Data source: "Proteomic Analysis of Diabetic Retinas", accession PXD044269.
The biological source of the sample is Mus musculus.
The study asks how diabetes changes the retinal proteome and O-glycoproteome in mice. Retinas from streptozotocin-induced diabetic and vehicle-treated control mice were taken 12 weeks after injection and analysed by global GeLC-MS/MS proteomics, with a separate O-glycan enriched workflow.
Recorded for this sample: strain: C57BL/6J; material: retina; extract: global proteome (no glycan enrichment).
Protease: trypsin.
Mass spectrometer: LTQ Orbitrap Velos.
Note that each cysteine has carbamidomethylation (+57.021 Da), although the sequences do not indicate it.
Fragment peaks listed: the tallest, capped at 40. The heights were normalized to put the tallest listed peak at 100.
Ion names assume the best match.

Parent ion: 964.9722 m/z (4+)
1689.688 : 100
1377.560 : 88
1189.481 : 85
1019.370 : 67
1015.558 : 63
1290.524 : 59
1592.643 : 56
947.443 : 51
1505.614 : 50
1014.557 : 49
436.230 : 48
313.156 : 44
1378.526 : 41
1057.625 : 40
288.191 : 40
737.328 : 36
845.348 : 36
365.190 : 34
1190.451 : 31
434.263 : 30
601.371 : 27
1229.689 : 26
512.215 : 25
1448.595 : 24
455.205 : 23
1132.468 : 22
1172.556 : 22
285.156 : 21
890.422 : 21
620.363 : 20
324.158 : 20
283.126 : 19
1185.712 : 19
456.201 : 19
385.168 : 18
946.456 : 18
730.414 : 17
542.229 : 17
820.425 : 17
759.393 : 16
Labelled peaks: y4 at 434.263, y6 +SV at 620.363, y10 at 1057.625, y11 +K at 1185.712, b3 +VQH at 365.190, b4 +A at 436.230, b8 at 890.422, b9 +G at 947.443, b11 +PQ at 1172.556, internal PPE at 324.158, internal PPEMG at 512.215
Candidate peptides:
1) VQHAPPEMGPQPSAEASWQFFM[+15.9949]SDKPLNLSVSLSK	0.90
PTMs: oxidation on M22 | Precursor mass error: -0.1 ppm | Matched intensity: 23% | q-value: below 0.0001 | Protein match: S-arrestin (Sag, P20443) | Species: Mus musculus | Precursor neutral mass: 3855.860 Da | Order not shown by the fragments: V1-H3, P5-M8, P10-Q11, P12-D24, P26-L29, S30-V31, S32-K35